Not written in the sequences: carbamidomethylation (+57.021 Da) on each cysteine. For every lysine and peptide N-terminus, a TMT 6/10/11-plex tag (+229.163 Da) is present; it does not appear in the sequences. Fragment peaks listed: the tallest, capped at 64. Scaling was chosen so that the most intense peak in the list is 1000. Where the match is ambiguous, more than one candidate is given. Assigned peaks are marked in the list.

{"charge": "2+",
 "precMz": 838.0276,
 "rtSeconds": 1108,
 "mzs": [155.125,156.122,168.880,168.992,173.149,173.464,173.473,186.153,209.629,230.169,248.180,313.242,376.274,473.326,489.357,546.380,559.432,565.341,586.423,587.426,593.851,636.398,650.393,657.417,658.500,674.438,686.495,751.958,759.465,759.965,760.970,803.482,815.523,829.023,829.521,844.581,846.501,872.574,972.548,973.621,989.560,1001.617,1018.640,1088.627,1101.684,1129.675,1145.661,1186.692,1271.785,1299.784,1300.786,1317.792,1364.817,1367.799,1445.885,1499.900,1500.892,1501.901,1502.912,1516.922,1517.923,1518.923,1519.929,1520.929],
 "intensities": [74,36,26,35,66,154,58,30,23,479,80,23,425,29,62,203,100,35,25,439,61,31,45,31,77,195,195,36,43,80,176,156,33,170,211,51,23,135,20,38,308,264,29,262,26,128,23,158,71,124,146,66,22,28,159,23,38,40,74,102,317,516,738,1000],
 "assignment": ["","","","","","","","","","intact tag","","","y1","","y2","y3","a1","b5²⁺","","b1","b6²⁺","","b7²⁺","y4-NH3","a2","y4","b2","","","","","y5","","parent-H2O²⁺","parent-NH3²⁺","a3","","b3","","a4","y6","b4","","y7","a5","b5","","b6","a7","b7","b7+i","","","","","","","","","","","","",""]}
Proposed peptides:
- KVWEQGIK	very strong
Chemical formula: C70[13C]12H134N15[15N]3O18
Precursor error: -1.8 ppm
Cleavages seen: 7 of 7
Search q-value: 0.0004
Protein match: Putative 60S ribosomal protein (CTHT_0059140, G0SD68)
Location: 66-73
Organism: Chaetomium thermophilum
Measured neutral mass: 1674.041 Da
Residues the ladder does not order: none

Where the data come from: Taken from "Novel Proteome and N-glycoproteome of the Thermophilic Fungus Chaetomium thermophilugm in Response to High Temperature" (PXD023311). In terms of species, the sample is from Thermochaetoides thermophila. Sample details: strain: CGMCC 3.17990; material: mycelium; medium: CCM medium; time: 3 days growth; temperature: 30, 50 and 55 °C mixed in one TMT set; fraction: 2. Protease: trypsin. Setup: Q Exactive Plus, HCD.